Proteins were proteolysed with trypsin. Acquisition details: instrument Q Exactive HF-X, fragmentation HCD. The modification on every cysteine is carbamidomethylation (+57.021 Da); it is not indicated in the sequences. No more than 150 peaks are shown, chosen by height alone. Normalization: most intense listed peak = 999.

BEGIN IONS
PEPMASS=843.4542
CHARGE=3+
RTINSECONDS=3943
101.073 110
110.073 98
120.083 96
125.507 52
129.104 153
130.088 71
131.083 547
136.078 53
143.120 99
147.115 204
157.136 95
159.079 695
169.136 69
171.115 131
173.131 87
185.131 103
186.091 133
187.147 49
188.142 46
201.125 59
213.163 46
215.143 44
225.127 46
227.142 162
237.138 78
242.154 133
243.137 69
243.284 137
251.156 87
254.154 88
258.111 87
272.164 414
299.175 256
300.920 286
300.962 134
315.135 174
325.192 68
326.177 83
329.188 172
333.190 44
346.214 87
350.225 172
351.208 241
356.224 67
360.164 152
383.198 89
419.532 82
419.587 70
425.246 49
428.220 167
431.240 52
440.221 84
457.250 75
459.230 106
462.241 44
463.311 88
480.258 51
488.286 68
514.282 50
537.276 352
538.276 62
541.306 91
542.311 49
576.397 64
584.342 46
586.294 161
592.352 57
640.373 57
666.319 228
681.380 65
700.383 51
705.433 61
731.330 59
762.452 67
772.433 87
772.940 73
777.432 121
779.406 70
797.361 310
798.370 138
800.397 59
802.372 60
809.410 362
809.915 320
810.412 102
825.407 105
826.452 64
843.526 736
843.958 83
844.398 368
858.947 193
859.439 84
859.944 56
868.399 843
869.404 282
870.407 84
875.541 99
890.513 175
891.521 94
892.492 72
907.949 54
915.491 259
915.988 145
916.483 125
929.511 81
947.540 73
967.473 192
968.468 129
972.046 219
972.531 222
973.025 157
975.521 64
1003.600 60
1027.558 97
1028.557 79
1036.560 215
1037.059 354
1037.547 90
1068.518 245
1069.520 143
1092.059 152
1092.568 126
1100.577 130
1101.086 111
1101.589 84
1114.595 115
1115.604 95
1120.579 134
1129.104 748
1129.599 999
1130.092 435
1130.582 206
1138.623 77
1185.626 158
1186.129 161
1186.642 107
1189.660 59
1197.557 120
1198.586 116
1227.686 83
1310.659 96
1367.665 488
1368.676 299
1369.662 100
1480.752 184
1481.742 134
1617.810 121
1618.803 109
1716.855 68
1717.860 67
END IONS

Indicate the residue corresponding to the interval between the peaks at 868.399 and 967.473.
The gap equals 99.074 and corresponds to valine (V), which has a residue mass of 99.068.

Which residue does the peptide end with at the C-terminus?
Lysine (K).

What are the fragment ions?
147.12 (y1 +K) | 351.21 (y3 +GF) | 480.26 (y4 +E) | 537.28 (y5 +G) | 666.32 (y6 +E) | 797.36 (y7 +M) | 868.40 (y8 +A) | 967.47 (y9 +V) | 1068.52 (y10 +T) | 1197.56 (y11 +E) | 1310.66 (y12 +L) | 1367.67 (y13 +G) | 1480.75 (y14 +I) | 1617.81 (y15 +H) | 809.41 (y15 2+) | 858.95 (y16 2+ +V) | 915.49 (y17 2+ +L) | 972.05 (y18 2+ +I) | 1036.56 (y19 2+ +E) | 1100.58 (y20 2+ +Q) | 1129.10 (y21 2+ +G) | 1185.63 (y22 2+ +L) | 159.08 (b2 +SA) | 272.16 (b3 +L) | 329.19 (b4 +G) | 457.25 (b5 +Q) | 586.29 (b6 +E) | 129.10 (y1-H2O) | 130.09 (y1-NH3) | 462.24 (y4-H2O) | 800.40 (y15-H2O 2+) | 1027.56 (y19-H2O 2+) | 1092.06 (y20-NH3 2+) | 1120.58 (y21-NH3 2+) | 254.15 (b3-H2O) | 440.22 (b5-NH3) | 772.43 (b15-H2O 2+) | 131.08 (a2) | 143.12 (internal-LG-CO) | 157.14 (internal-AL-CO) | 171.12 (internal-LG) | 173.13 (internal-TV-CO) | 185.13 (internal-AL) | 186.09 (internal-GQ) | 201.13 (internal-TV) | 213.16 (internal-LV) | 215.14 (internal-EI-CO) | 225.13 (internal-EI-H2O) | 237.14 (internal-VH) | 242.15 (internal-ALG) | 243.14 (internal-EI) | 251.16 (internal-HI) | 258.11 (internal-QE) | 299.18 (internal-LGQ) | 315.14 (internal-GQE) | 350.23 (internal-LVH) | 356.22 (internal-EIL) | 428.22 (internal-LGQE) | 463.31 (internal-ILVH) | 101.07 (Q immonium) | 110.07 (H immonium) | 120.08 (F immonium) | 538.28 (y5 13C) | 772.94 (b15-H2O 2+ 13C) | 798.37 (y7 13C) | 809.92 (y15 2+ 13C) | 810.41 (y15 2+ 13C2) | 869.40 (y8 13C) | 870.41 (y8 13C2) | 915.99 (y17 2+ 13C) | 916.48 (y17 2+ 13C2) | 1037.06 (y19 2+ 13C) | 1069.52 (y10 13C) | 1092.57 (y20-NH3 2+ 13C) | 1101.09 (y20 2+ 13C) | 1101.59 (y20 2+ 13C2) | 1129.60 (y21 2+ 13C) | 1130.09 (y21 2+ 13C2) | 1186.13 (y22 2+ 13C) | 1368.68 (y13 13C) | 1618.80 (y15 13C)

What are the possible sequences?
- SALGQEILVHIGLETVAMEGEGFK [99%]

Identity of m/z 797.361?
The signal at m/z 797.361 is annotated y7: the last 7 residues (MEGEGFK), charge 1+.

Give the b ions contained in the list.
b2, b3, b4, b5 and b6.

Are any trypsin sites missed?
No site was missed.